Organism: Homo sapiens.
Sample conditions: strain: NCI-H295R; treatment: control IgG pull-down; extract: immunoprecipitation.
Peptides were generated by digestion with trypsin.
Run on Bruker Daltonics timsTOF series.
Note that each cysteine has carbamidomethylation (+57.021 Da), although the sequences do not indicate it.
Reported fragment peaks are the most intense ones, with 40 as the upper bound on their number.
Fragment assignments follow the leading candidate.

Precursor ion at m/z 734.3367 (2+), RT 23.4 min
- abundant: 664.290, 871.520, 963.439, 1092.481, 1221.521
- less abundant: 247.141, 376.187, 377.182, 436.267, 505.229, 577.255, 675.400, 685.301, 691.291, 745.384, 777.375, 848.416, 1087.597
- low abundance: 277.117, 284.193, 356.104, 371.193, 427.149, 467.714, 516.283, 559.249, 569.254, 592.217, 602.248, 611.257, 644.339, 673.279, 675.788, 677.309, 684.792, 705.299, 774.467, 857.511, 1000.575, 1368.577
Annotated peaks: 577.26 -> y4 | 664.29 -> y5 +S | 777.38 -> y6 +L | 848.42 -> y7 +A | 963.44 -> y8 +D | 1092.48 -> y9 +E | 1221.52 -> y10 +E | 611.26 -> y10^2+ | 1368.58 -> y11 +F | 684.79 -> y11^2+ | 247.14 -> b2 +VF | 376.19 -> b3 +E | 505.23 -> b4 +E | 691.29 -> b6 +DA | 559.25 -> y4-H2O | 675.79 -> y11-H2O^2+ | 602.25 -> b5-H2O | 673.28 -> b6-H2O | 277.12 -> FE internal
Match: VFEEDALSWEDK
ID confidence: very strong, 99%
Monoisotopic mass: 1466.6565 Da
Precursor error: +1.6 ppm
Share of listed intensity explained: 62%
Order taken from the database: W9-K12